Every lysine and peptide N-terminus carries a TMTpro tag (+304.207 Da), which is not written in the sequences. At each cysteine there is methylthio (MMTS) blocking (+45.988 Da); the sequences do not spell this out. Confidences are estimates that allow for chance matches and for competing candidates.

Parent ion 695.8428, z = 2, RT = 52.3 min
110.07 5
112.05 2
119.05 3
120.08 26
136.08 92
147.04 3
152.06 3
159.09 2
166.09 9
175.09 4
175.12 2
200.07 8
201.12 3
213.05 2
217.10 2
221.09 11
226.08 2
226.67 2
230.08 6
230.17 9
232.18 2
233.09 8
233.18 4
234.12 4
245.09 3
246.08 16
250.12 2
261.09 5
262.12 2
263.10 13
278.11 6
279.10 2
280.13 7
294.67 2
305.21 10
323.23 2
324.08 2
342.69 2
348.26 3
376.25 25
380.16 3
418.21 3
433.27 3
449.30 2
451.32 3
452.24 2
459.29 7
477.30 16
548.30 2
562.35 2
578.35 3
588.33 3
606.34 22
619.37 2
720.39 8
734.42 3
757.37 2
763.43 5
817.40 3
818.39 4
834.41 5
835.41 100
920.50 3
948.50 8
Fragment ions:
y1 +F	166.09
y2 +N	280.13
b1 +A	376.25
b2 +T	477.30
b3 +E	606.34
b4 +N	720.39
b5 +D	835.41
b6 +I	948.50
y2-H2O	262.12
y2-NH3	263.10
b2-H2O	459.29
b3-H2O	588.33
b5-H2O	817.40
b5-NH3	818.39
a1	348.26
a2	449.30
a3	578.35
a6	920.50
internal-ND	230.08
internal-YN-CO	250.12
internal-YN	278.11
Imm-F	120.08
Imm-Y	136.08
whole tag	305.21
Putative IDs: {"ATENDIYNF": "firm"}
Monoisotopic mass: 1389.6737 Da | Cleavages seen: 8 of 8 | Order taken from the database: none

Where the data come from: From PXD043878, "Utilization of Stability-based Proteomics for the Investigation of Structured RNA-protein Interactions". The sample comes from Homo sapiens. Sample conditions: strain: LNCaP; material: nuclear lysate. Digestion protease: trypsin. The peptide ions were fragmented by HCD; the mass spectrometer was Orbitrap Exploris 480.